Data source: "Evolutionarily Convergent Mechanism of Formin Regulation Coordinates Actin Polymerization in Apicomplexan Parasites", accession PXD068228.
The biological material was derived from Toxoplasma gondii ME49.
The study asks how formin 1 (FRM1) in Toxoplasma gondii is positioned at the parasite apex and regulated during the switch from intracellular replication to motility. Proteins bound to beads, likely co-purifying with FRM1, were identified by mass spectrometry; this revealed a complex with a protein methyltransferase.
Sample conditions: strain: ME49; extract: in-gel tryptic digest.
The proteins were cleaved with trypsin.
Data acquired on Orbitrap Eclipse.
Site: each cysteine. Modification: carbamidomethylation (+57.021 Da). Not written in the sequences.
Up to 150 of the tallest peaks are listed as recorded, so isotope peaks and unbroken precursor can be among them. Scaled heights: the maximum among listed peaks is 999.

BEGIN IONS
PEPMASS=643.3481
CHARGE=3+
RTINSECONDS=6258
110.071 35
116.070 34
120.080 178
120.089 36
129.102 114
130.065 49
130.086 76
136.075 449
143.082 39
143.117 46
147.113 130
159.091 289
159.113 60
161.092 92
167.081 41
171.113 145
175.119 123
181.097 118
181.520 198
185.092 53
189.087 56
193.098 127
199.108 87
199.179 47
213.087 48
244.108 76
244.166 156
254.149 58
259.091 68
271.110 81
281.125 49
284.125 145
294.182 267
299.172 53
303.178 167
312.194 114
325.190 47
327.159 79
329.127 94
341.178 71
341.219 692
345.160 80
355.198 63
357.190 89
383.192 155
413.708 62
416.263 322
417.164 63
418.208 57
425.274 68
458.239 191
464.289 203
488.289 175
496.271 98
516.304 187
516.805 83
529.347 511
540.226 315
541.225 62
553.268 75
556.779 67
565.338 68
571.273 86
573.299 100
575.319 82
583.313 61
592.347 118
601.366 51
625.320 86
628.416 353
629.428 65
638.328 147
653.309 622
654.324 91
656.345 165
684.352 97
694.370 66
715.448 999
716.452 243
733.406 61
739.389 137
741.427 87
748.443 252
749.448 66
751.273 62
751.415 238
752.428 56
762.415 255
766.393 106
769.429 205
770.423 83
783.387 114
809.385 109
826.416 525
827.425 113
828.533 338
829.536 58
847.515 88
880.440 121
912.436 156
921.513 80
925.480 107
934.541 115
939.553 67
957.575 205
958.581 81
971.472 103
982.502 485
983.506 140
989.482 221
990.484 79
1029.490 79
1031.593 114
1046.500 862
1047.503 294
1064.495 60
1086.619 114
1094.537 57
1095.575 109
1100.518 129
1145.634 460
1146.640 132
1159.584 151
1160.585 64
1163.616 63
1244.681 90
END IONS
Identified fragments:
a2	161.092
y1	175.119
b2	189.087
internal-PDA	284.125
y2	303.178
internal-PDAV	383.192
y3	416.263
internal-SAEE	417.164
y4	529.347
b6-H2O	553.268
b6	571.273
internal-PDAVLS	583.313
y5	628.416
b7	684.352
y6	715.448
y6 M+1	716.452
y7	828.533
y7 M+1	829.536
y8	957.575
y8 M+1	958.581
b10	971.472
y9	1086.619
b11	1100.518
y11	1244.681
Top hit: TSPDAVLSAEEISVLLQR
Match confidence: 99%
Competing matches: none in contention
Molecular formula: C83H142N22O30
Backbone bonds with an ion: 12 of 17
Protein's organism: Toxoplasma gondii
Order taken from the database: T1-S2, P3-V6, S8-A9
Likely co-fragmented peptide: LGWTPTLLGYSM[Oxidation]QGLFK, 3+, precursor 643.34. Ions: y1 147.113, b2 171.113, y2 294.182, b4 458.239, y4 464.289, y5 592.347, b6 656.345, b7 769.429, y7 826.416, y8 989.482, y9 1046.500, y10 1159.584